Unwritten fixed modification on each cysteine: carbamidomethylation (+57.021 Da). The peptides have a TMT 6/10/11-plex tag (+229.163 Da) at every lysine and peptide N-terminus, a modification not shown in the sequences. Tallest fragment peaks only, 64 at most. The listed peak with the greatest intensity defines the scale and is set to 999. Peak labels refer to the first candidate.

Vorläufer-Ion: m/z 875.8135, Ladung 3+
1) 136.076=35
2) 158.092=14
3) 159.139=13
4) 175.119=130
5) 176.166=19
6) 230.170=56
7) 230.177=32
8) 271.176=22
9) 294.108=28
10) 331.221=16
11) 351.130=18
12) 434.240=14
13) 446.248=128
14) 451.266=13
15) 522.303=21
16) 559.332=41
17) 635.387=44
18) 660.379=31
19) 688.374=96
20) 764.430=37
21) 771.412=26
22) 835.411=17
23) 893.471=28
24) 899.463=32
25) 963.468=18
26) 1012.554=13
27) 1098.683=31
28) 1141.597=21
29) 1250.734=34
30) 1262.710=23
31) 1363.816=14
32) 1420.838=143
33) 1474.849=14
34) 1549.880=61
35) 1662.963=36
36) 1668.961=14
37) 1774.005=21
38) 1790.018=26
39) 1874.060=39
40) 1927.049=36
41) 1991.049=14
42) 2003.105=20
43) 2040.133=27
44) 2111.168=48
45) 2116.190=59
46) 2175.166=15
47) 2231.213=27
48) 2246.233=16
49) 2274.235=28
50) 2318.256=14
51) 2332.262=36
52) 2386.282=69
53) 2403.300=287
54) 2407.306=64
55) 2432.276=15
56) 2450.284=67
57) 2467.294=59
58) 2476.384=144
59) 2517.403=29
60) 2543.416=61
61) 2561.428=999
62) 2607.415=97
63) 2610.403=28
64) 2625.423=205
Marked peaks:
* 136.076 = imm(Y)
* 158.092 = y1-NH3+
* 175.119 = y1+
* 230.170 = cleaved tag
* 271.176 = y2-NH3+
* 331.221 = b1+
* 434.240 = y3-NH3+
* 446.248 = b2+
* 451.266 = y3+
* 522.303 = y4+
* 559.332 = b3+
* 635.387 = y5+
* 660.379 = a4+
* 688.374 = b4+
* 764.430 = y6+
* 771.412 = b5-CH4SO+
* 835.411 = b5+
* 893.471 = y7+
* 899.463 = b6-CH4SO+
* 963.468 = b6+
* 1012.554 = b7-CH4SO+
* 1141.597 = b8-CH4SO+
* 1250.734 = y8+
* 1363.816 = y9+
* 1420.838 = y10+
* 1549.880 = y11+
* 1662.963 = y12+
* 1668.961 = b11-CH4SO+
* 1774.005 = y13-NH3+
* 1874.060 = y14-CH4SO+
* 1927.049 = b13-CH4SO+
* 1991.049 = b13+
* 2003.105 = y15-CH4SO+
* 2040.133 = b14-CH4SO+
* 2111.168 = b15-CH4SO+
* 2116.190 = y16-CH4SO+
* 2175.166 = b15+
* 2231.213 = y17-CH4SO+
* 2274.235 = b16-CH4SO+
* 2625.423 = prec+
Peptide: TDLEM(ox)QIEGLKEELAYLR (0.99)
PTMs: oxidation on M5 | Calculated monoisotopic mass: 2624.4137 Da | Bonds covered: 16 of 17 | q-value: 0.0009 | Source protein: Keratin, type I cytoskeletal 16 (KRT16, P08779) | Protein positions: 235-252 | Measured neutral mass: 2624.419 Da

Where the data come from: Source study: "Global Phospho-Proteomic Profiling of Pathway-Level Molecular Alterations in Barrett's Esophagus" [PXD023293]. The biological material was derived from Homo sapiens. Sample conditions: material: esophageal biopsy; multiplexed: Barrett's esophagus, paired adjacent normal and non-Barrett's control biopsies. The enzyme used for digestion was trypsin. Instrument | Q Exactive HF-X. Where isotope peaks gave a fragment's charge, it was converted to its singly charged m/z.